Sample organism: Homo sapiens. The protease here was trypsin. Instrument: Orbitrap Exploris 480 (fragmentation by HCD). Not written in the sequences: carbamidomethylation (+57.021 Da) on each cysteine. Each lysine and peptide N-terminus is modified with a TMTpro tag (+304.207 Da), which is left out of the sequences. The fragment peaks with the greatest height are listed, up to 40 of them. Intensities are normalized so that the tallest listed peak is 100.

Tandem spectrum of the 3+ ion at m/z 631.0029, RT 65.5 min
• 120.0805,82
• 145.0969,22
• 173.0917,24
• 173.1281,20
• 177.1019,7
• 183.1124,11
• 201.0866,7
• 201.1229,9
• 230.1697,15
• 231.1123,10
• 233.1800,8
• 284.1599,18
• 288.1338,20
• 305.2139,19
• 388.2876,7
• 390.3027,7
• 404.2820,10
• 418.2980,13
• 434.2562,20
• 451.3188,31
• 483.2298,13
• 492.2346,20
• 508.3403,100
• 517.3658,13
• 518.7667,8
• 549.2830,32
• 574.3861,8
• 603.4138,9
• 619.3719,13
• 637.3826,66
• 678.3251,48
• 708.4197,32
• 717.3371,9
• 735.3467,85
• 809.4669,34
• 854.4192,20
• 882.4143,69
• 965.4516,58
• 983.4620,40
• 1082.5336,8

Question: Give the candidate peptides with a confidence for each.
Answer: EN[+0.9840]EGFTVTAEGK (confidence 99%)

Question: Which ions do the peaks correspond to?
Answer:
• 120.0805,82 [immonium F]
• 145.0969,22 [int(TA-CO)]
• 173.0917,24 [int(TA)]
• 173.1281,20 [int(TV-CO)]
• 177.1019,7 [?]
• 183.1124,11 [int(TV-H2O)]
• 201.0866,7 [int(AE)]
• 201.1229,9 [int(TV)]
• 230.1697,15 [?]
• 231.1123,10 [?]
• 233.1800,8 [?]
• 284.1599,18 [?]
• 288.1338,20 [?]
• 305.2139,19 [tag ion]
• 388.2876,7 [?]
• 390.3027,7 [?]
• 404.2820,10 [?]
• 418.2980,13 [?]
• 434.2562,20 [b1]
• 451.3188,31 [y1]
• 483.2298,13 [?]
• 492.2346,20 [?]
• 508.3403,100 [y2]
• 517.3658,13 [?]
• 518.7667,8 [?]
• 549.2830,32 [b2]
• 574.3861,8 [?]
• 603.4138,9 [?]
• 619.3719,13 [y3-H2O]
• 637.3826,66 [y3]
• 678.3251,48 [b3]
• 708.4197,32 [y4]
• 717.3371,9 [b4-H2O]
• 735.3467,85 [b4]
• 809.4669,34 [y5]
• 854.4192,20 [a5]
• 882.4143,69 [b5]
• 965.4516,58 [b6-H2O]
• 983.4620,40 [b6]
• 1082.5336,8 [b7]

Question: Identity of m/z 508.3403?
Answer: For m/z 508.3403, the assignment is y2: the last 2 residues (GK), charge 1+.